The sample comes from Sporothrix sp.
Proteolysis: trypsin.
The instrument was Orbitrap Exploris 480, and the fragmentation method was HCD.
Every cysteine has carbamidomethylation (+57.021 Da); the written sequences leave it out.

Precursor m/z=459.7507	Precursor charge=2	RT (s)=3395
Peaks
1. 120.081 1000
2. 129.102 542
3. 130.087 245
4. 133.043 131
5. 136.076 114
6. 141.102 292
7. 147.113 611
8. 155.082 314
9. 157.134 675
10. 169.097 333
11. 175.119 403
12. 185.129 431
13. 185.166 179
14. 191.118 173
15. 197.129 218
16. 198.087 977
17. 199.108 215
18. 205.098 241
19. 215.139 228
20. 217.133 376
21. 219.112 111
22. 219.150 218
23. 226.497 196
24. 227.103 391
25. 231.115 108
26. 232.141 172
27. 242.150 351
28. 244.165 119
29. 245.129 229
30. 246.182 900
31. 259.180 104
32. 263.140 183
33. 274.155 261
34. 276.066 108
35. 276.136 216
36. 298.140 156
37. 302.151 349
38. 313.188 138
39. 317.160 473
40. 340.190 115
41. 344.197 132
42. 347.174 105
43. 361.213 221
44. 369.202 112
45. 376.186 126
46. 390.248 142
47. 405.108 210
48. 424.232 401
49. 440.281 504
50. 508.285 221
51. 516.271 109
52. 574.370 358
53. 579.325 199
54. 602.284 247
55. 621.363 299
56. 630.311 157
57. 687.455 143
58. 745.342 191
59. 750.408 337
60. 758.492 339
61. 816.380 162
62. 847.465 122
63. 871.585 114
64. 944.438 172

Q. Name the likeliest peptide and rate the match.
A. APELFDVK, probability 99%

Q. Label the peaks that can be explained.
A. 120.081 -> imm(F), 129.102 -> y1-H2O+, 130.087 -> y1-NH3+, 141.102 -> a2+, 147.113 -> y1+, 169.097 -> b2+, 246.182 -> y2+, 298.140 -> b3+, 340.190 -> int(PEL), 361.213 -> y3+, 376.186 -> int(LFD), 424.232 -> y7++, 508.285 -> y4+, 602.284 -> int(PELFD), 621.363 -> y5+, 750.408 -> y6+, 847.465 -> y7+
Further peaks fit a co-eluting peptide: ALVFGAADNFHGR (3+), giving 175.119 -> y1+, 185.129 -> b2+, 232.141 -> y2+, 369.202 -> y3+, 516.271 -> y4+, 630.311 -> y5+, 745.342 -> y6+, 816.380 -> y7+, 944.438 -> y9+